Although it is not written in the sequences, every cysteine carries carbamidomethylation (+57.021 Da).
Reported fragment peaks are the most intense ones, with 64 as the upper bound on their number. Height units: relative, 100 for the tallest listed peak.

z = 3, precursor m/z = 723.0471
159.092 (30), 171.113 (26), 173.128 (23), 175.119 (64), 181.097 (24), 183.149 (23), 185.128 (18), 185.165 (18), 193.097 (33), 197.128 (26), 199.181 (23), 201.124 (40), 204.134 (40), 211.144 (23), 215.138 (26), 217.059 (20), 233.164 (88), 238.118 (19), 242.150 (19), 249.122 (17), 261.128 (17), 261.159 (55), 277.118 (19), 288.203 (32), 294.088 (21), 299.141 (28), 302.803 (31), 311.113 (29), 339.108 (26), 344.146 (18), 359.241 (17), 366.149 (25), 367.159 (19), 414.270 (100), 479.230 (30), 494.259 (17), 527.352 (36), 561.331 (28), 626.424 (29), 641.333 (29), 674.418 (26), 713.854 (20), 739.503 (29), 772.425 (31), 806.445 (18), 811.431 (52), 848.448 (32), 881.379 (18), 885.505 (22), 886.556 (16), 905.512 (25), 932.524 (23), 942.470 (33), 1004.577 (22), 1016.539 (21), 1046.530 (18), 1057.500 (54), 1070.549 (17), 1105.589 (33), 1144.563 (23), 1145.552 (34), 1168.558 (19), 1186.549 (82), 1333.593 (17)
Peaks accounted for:
204.134	y(2) +GK
414.270	y(4) +PL
527.352	y(5) +L
626.424	y(6) +V
739.503	y(7) +L
366.149	b(3) +FM[Oxidation]A
479.230	b(4) +L
881.379	b(7) +ICE
Top candidate: FM[Oxidation]ALICEASGGGAFLVLPLGK (90%)
Modified residues: oxidation on M2; Chemical formula: C99H159N23O27S2; Calculated monoisotopic mass: 2166.1217 Da; Precursor mass error: -1.0 ppm; Bond coverage: 8 of 20; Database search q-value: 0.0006; From protein: Coronin-1A (Coro1a, O89053); Position in protein: 46-66; Precursor neutral mass: 2166.119 Da; Order not fixed by the main ion series: F1-A3, I5-E7, A8-F14, P18-L19, G20-K21
Probably co-isolated: LFEDMGLFEAFK (2+), giving b(2) 261.159, y(4) 494.259, y(7) 811.431, y(8) 942.470, y(9) 1057.500

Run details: The sample under study is from Mus musculus. Proteolysis was carried out with trypsin. For these spectra the fragmentation method was HCD.